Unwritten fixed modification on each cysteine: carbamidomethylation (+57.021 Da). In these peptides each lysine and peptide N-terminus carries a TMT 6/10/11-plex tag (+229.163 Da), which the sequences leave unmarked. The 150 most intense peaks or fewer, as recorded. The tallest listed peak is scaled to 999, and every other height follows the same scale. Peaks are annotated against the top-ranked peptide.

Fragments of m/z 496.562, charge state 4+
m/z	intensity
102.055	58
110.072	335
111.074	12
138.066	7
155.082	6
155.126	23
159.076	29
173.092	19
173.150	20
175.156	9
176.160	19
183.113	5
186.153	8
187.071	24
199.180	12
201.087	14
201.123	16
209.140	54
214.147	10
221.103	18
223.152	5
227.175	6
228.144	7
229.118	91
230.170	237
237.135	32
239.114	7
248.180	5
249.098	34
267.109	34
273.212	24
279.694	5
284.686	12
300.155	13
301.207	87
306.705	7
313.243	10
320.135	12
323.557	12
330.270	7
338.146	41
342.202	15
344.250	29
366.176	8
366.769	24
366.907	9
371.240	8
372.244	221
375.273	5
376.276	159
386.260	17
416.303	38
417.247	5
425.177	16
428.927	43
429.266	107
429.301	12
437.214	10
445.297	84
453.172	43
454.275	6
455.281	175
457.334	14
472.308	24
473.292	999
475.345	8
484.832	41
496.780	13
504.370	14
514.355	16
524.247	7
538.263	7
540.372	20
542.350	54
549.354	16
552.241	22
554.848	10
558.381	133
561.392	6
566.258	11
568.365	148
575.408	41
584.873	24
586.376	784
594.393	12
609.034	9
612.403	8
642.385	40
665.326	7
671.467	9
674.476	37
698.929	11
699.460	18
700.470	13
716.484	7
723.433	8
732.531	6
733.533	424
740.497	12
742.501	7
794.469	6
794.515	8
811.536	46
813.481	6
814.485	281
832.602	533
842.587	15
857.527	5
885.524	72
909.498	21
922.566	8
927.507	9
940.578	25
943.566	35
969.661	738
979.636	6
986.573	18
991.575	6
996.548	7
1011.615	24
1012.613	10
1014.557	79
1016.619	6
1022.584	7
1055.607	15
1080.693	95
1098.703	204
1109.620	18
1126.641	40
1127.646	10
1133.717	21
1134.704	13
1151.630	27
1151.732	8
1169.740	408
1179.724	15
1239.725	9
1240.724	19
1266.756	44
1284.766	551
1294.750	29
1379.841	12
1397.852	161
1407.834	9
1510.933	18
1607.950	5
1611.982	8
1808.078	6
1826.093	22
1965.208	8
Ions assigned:
102.055  E immonium
110.072  H immonium
111.074  H immonium 13C
155.082  internal AT-H2O
159.076  internal DA-CO
173.092  internal AT
187.071  internal DA
199.180  internal II-CO
201.087  internal AE
201.123  internal ID-CO
209.140  internal HV-CO
227.175  internal II
229.118  internal ID
230.170  intact tag
237.135  internal HV
239.114  internal EH-CO
249.098  internal EH-H2O
267.109  internal EH
273.212  a1
300.155  internal IDA
301.207  b1
320.135  internal AEH-H2O
338.146  internal AEH
342.202  internal IID
344.250  a2
366.176  internal EHV
366.907  y5³⁺
372.244  b2
376.276  y1
428.927  y7³⁺
437.214  internal AEHV
445.297  a3
453.172  internal DAEH
455.281  b3-H2O
457.334  internal VK
473.292  b3
558.381  a4
568.365  b4-H2O
586.376  b4
594.393  internal HVK
671.467  a5
699.460  b5
723.433  internal EHVK
733.533  y2
814.485  b6
832.602  y3
857.527  a7
885.524  b7
969.661  y4
986.573  a8
996.548  b8-H2O
1014.557  b8
1080.693  y5-H2O
1098.703  y5
1151.630  b9
1151.732  y6-H2O
1169.740  y6
1266.756  y7-H2O
1284.766  y7
1379.841  y8-H2O
1397.852  y8
1510.933  y9
1607.950  b11
1611.982  y10
Top hit: AATIIDAEHVKK
Confidence: very high
Elemental formula: C81[13C]12H158N19[15N]3O24
Theoretical neutral mass: 1982.2133 Da
Backbone bonds with an ion: 11 of 11
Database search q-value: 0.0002
Observed mass: 1982.219 Da
Residues whose order the peaks leave open: none

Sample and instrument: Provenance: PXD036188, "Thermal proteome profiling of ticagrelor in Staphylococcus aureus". Organism of origin: Staphylococcus aureus. Sample conditions: tmt mix: ticagrelor doses and temperatures (2D thermal proteome profiling). Proteins were subjected to digestion with trypsin. Measured on Q Exactive.